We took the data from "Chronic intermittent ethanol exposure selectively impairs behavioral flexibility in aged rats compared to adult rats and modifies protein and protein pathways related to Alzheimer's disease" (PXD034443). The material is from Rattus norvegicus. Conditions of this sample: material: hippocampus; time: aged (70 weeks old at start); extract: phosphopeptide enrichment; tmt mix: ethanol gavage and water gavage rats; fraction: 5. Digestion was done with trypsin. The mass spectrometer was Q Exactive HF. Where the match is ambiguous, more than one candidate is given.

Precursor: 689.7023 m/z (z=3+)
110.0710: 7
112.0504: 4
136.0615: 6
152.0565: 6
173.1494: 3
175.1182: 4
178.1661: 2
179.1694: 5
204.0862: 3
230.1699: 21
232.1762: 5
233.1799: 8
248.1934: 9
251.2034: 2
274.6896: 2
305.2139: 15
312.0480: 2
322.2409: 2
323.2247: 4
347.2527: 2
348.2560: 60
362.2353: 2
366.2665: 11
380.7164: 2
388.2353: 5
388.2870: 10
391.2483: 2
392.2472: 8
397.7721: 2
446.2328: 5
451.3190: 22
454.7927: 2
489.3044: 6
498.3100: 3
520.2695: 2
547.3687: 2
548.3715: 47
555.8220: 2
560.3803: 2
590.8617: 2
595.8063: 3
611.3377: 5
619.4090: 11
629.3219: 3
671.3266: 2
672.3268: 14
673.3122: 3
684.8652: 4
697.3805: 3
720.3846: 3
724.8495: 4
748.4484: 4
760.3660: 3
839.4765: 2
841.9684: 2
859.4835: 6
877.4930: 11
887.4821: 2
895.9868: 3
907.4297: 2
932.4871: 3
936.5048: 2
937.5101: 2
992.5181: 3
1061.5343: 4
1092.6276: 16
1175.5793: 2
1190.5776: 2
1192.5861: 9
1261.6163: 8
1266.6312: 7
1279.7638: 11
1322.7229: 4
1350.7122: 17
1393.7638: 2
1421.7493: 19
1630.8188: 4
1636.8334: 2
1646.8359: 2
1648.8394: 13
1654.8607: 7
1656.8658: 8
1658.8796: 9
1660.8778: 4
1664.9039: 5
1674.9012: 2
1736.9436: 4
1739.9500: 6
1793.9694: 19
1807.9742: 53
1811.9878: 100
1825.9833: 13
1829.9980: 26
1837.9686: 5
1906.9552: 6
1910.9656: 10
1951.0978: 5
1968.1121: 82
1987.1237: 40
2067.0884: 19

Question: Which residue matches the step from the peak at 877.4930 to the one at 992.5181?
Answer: The gap equals 115.0251 and corresponds to aspartate (D), which has a residue mass of 115.0269.

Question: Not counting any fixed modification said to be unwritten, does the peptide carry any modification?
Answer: Yes, the peptide carries a TMTpro tag on the N-terminus, a TMTpro tag on K2, phosphorylation on S4 and a TMTpro tag on K10.

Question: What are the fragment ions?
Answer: 451.3190: y1 +K[+304.2071] | 548.3715: y2 +P | 274.6896: y2^2 | 619.4090: y3 +A | 748.4484: y4 +E | 877.4930: y5 +E | 992.5181: y6 +D | 362.2353: b1 +[+304.2071]-G | 397.7721: b2^2 +K[+304.2071] | 454.7927: b3^2 +N | 595.8063: b5^2 +S[+79.9663]D | 724.8495: b7^2 +EE | 760.3660: b8^2 +A | 859.4835: y5-18 | 1061.5343: y7-98 | 1175.5793: y8-98 | 489.3044: b4-98^2 | 1092.6276: b5-98 | 611.3377: b6-98^2 | 1350.7122: b7-98 | 1421.7493: b8-98 | 2067.0884: precursor | 305.2139: tag ion

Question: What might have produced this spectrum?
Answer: [+304.2071]-GK[+304.2071]NS[+79.9663]DEEAPK[+304.2071] (99%)